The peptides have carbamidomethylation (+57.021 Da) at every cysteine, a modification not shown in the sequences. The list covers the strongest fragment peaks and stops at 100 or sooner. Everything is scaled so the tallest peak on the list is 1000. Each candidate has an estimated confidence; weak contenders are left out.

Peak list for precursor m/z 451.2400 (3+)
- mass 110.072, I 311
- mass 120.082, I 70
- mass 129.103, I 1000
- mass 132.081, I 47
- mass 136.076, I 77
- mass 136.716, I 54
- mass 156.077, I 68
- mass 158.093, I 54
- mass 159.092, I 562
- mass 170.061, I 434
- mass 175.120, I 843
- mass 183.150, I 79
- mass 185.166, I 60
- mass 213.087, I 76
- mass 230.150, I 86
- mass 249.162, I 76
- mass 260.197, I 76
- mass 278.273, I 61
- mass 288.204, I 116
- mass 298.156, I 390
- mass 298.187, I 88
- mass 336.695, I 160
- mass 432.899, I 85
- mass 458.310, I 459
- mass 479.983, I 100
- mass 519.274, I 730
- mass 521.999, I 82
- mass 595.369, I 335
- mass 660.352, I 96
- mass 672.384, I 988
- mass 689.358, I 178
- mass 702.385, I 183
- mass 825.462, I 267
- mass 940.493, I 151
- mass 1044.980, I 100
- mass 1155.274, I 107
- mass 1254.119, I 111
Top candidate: WKPDTEHAVIR
Confidence: 90%
Other candidates: n/a
Monoisotopic mass: 1350.7044 Da
Bonds covered: 7 of 10
Species: Homo sapiens
Measured neutral mass: 1350.698 Da
Order not fixed by the main ion series: W1-K2, T5-E6, A8-V9
Fragment matches: 175.120 -> y1, 288.204 -> y2, 458.310 -> y4, 595.369 -> y5, 298.187 -> y5++, 825.462 -> y7, 940.493 -> y8, 519.274 -> y9++, 158.093 -> b2++, 298.156 -> b2-NH3, 213.087 -> int(PD), 110.072 -> Imm-H, 159.092 -> Imm-W

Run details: Biological source: Homo sapiens. Fragmentation was done with HCD.